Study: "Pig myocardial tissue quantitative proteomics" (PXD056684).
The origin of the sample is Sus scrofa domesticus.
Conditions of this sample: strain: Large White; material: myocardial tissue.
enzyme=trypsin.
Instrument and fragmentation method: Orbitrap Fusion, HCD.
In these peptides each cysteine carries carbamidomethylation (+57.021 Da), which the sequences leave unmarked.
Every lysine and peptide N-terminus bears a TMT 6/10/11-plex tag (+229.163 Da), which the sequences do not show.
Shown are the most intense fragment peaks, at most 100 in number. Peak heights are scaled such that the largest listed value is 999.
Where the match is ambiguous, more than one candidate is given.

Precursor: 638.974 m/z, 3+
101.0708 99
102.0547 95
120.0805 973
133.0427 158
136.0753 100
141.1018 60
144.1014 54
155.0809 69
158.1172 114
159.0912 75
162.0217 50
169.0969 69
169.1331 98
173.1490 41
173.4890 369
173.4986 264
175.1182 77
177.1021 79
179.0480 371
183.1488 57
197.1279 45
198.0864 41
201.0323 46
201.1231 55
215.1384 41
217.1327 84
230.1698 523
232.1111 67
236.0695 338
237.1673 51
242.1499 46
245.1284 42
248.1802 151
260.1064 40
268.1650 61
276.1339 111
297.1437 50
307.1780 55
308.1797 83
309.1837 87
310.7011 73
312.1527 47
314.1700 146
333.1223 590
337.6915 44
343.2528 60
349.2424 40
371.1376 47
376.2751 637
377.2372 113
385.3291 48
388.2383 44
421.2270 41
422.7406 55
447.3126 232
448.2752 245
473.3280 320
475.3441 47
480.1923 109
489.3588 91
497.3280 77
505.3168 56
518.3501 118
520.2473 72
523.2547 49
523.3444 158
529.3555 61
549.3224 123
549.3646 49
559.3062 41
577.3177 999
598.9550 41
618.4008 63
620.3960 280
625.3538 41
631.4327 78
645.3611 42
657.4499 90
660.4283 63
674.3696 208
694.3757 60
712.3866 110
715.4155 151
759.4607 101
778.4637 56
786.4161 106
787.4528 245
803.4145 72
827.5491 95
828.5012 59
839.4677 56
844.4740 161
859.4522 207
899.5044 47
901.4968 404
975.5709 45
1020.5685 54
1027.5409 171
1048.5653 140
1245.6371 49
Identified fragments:
ion	m/z
y1	179.0480
y2	236.0695
y3	333.1223
y4	480.1923
b1	377.2372
b2	448.2752
b3	577.3177
b4	674.3696
b5	787.4528
b6	844.4740
b7	901.4968
b8	1048.5653
b3-H2O	559.3062
a1	349.2424
a3	549.3224
a5	759.4607
a8	1020.5685
int. PIG	268.1650
Imm-Q	101.0708
Imm-E	102.0547
Imm-F	120.0805
Imm-C(cam)	133.0427
tag ion	230.1698
Putative peptide: FAEPIGGFQCVFPGC
ID confidence: 0.99
Elemental formula: C85[13C]4H128N19[15N]O23S2; Calculated monoisotopic mass: 1913.9007 Da; Matched intensity: 46%; Cleavages seen: 12 of 14; Measured neutral mass: 1913.900 Da; Order not shown by the fragments: Q9-V11